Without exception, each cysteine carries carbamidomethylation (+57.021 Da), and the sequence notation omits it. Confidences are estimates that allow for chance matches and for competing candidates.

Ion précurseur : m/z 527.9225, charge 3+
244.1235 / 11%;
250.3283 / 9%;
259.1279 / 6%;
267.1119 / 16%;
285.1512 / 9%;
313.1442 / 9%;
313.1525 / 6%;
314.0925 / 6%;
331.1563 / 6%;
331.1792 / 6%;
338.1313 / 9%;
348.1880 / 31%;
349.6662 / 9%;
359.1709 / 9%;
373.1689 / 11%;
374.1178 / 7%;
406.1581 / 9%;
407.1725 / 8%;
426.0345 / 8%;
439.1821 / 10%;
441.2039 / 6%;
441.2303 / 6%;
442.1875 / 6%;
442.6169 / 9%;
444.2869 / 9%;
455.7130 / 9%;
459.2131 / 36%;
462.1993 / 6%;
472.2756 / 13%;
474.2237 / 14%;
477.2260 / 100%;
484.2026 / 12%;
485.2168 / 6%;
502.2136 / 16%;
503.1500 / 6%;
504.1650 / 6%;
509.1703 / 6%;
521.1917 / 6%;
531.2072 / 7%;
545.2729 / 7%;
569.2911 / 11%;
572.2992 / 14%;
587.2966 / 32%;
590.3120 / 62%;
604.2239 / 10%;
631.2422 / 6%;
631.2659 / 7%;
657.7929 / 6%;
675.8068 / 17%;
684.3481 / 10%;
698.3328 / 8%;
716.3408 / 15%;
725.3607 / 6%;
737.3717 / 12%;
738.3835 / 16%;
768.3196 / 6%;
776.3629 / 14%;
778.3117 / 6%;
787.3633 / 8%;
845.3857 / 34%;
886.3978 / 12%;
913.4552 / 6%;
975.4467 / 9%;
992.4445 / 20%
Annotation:
348.1880	y3 +SNK
477.2260	y4 +E
590.3120	y5 +I
737.3717	y6 +F
472.2756	b4
587.2966	b5 +D
716.3408	b6 +E
845.3857	b7 +E
992.4445	b8 +F
244.1235	y2-NH3
331.1563	y3-NH3
459.2131	y4-H2O
572.2992	y5-H2O
675.8068	y11-NH3²⁺
569.2911	b5-H2O
285.1512	b5-H2O²⁺
698.3328	b6-H2O
349.6662	b6-H2O²⁺
975.4467	b8-NH3
373.1689	int. KED
374.1178	int. EDE
406.1581	int. EEF
502.2136	int. KEDE
Possible identities:
  TLKEDEEFIESNK, 0.99
Intensity explained: 60% | Bond coverage: 7 of 12 | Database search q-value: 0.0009 | Source protein: ferroxidase (cp, A0A6P6J1W4) | Position in protein: 959-971

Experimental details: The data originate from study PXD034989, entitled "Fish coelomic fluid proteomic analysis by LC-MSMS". For digestion, trypsin was used. Run on timsTOF Pro.